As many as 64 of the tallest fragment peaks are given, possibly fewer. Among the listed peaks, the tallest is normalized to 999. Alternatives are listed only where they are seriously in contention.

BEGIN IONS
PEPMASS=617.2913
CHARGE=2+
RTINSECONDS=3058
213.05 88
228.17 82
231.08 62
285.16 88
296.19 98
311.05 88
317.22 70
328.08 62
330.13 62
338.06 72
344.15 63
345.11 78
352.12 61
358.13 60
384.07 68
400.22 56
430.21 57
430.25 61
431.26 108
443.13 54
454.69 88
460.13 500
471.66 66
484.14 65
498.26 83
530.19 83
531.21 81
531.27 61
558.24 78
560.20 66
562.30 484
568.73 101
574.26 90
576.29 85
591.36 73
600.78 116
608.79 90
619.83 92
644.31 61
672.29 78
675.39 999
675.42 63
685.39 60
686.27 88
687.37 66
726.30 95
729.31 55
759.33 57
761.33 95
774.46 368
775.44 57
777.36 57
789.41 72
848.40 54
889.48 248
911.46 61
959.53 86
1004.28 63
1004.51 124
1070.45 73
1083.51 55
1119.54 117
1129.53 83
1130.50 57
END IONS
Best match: NDDDVLMNAVK
Confidence: 0.99
PTMs: none
Molecular formula: C50H84N14O20S
Calculated monoisotopic mass: 1232.5707 Da
Mass error: -2.2 ppm
Bond coverage: 8 of 10
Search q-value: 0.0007
Protein match: Quinol:cytochrome c oxidoreductase membrane protein (SAMN05444388_101278, A0A1M5G713)
Position in protein: 11-21
Precursor neutral mass: 1232.568 Da
Cleavage: one end was not made by the enzyme
Order taken from the database: A9-K11
Marked peaks:
| m/z | ion |
|---|---|
| 213.05 | b2-NH3 |
| 228.17 | y2-H2O |
| 285.16 | NAV internal |
| 317.22 | y3 |
| 328.08 | b3-NH3 |
| 330.13 | DDV internal |
| 345.11 | b3 |
| 430.21 | LMNA internal |
| 431.26 | y4 |
| 460.13 | b4 |
| 562.30 | y5 |
| 608.79 | p-NH3++ |
| 672.29 | b6 |
| 675.39 | y6 |
| 774.46 | y7 |
| 889.48 | y8 |
| 1004.51 | y9 |
| 1070.45 | b10-NH3 |
| 1119.54 | y10 |

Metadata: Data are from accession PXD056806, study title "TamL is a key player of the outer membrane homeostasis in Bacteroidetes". Species: Flavobacterium johnsoniae. Recorded for this sample: medium: CYE medium. Digestion protease: trypsin. MS instrument: timsTOF Pro.